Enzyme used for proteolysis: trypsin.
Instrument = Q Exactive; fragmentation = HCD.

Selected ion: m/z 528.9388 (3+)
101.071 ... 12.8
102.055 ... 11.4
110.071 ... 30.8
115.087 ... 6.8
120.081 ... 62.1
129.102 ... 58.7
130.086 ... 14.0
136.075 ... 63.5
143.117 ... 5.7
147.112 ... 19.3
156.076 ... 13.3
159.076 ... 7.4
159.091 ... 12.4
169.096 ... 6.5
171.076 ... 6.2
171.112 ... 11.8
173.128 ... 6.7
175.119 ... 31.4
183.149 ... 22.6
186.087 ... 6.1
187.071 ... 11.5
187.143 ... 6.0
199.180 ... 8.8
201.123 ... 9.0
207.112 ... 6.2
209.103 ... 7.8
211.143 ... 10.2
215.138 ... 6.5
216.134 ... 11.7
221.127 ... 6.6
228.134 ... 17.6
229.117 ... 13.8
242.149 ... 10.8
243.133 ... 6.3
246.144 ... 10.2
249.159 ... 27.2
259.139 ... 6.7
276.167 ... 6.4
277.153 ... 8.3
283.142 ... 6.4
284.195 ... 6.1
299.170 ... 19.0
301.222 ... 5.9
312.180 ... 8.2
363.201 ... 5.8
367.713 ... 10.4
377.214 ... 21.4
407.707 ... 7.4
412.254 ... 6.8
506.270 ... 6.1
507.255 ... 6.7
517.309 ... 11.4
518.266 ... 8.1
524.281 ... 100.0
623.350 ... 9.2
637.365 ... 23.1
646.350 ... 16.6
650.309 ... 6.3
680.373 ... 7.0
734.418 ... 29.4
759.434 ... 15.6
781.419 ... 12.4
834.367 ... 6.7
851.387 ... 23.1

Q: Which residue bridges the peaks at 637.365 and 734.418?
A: A gap of 97.053 fits proline (P), residue mass 97.053.

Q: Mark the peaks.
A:
  175.12 y1 +R
  276.17 y2 +T
  377.21 y3 +T
  524.28 y4 +F
  637.37 y5 +L
  734.42 y6 +P
  367.71 y6++
  216.13 b2 +SK
  363.20 b3 +F
  650.31 b6 +TEG
  851.39 b8 +SN
  259.14 y2-NH3
  506.27 y4-H2O
  507.26 y4-NH3
  834.37 b8-NH3
  102.06 immonium E
  120.08 immonium F

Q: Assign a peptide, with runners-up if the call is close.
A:
#1 SKFTEGSNPLFTTR (secure, 99%)

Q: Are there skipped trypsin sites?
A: It contains 1, located after K2.

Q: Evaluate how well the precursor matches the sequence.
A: Compared with the calculated m/z (528.9387), the error amounts to +0.1 ppm.

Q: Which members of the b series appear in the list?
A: b2, b3, b6 and b8.

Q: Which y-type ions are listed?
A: y1, y2, y3, y4, y5 and y6.